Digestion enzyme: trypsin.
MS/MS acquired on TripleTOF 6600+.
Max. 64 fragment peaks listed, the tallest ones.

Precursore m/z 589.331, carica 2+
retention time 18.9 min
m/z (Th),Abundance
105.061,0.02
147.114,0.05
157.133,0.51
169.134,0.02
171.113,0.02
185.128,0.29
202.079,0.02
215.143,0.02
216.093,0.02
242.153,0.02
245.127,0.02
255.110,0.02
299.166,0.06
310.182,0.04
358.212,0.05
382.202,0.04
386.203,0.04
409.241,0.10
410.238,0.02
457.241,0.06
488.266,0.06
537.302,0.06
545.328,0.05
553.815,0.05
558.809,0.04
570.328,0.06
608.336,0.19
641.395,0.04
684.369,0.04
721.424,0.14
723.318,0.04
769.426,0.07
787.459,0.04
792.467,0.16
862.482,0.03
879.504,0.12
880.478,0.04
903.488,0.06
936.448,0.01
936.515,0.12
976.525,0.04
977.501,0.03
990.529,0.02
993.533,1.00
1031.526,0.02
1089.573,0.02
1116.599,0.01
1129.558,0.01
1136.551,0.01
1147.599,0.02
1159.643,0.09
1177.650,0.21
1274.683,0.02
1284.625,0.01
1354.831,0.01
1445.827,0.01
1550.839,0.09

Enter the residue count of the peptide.
Its length is 12 residues.

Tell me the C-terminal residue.
Lysine, i.e. K.

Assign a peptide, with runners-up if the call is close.
ALGGSALAQVYK (prob. 0.99)

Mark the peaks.
993.533 y10, 157.133 a2, 185.128 b2, 608.336 y5, 792.467 y7, 721.424 y6, 936.515 y9, 879.504 y8, 409.241 y3, 769.426 b9, 299.166 b4, 457.241 b6, 488.266 y10-H2O^2, 537.302 y4, 570.328 b7, 147.114 y1, 358.212 a5, 553.815 y11^2, 310.182 y2, 386.203 b5, 976.525 y10-NH3, 862.482 y8-NH3, 171.113 internal LG, 242.153 b3, 1089.573 y11-NH3

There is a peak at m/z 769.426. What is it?
The peak at m/z 769.426 is assigned to b9, which represents the first 9 residues (ALGGSALAQ), charge 1+.

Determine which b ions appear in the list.
b2, b3, b4, b5, b6, b7 and b9.

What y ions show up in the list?
y1, y2, y3, y4, y5, y6, y7, y8, y9, y10 and y11.

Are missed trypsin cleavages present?
No site was missed.